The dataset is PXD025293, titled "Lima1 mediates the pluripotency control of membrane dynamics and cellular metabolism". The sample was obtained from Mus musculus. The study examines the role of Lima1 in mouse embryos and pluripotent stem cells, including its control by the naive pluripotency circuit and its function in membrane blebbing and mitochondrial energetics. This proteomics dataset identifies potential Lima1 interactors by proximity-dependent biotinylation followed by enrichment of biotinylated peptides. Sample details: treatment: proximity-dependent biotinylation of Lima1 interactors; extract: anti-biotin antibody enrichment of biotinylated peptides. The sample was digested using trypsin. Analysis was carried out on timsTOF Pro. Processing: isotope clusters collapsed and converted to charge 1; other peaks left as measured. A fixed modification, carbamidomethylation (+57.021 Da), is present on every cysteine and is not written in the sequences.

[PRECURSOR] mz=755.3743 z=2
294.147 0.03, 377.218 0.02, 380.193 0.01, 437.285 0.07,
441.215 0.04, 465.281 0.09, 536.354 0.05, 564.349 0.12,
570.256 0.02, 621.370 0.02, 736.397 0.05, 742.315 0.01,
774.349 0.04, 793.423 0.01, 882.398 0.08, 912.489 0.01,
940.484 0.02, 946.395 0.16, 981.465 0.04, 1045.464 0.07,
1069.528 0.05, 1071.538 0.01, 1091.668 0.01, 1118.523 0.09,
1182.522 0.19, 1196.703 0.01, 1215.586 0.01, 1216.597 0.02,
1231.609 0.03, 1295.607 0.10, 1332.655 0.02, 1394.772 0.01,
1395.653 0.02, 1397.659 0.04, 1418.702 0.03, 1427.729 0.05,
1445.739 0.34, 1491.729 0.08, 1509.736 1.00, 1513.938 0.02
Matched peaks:
294.15 y(2)
377.22 y(3)-CH4SO
437.29 a(4)
441.22 y(3)
465.28 b(4)
536.35 a(5)
564.35 b(5)
570.26 y(4)
621.37 b(6)
736.40 b(7)
774.35 y(6)
793.42 b(8)
882.40 y(8)-CH4SO
912.49 a(9)
940.48 b(9)
946.40 y(8)
981.47 y(9)-CH4SO
1045.46 y(9)
1069.53 b(10)
1118.52 y(10)-CH4SO
1182.52 y(10)
1216.60 b(11)
1231.61 y(11)-CH4SO
1295.61 y(11)
1332.66 y(12)-CH4SO
1509.74 prec
Rank 1: LTLHVGDGFEFM(+15.99)K, 99%
Calculated mass: 1508.7334 Da | Mass error: +0.5 ppm | Explained intensity: 79% | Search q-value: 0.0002 | Protein's organism: Mus musculus | Precursor neutral mass: 1508.734 Da | Residues whose order the peaks leave open: L1-T2, M12-K13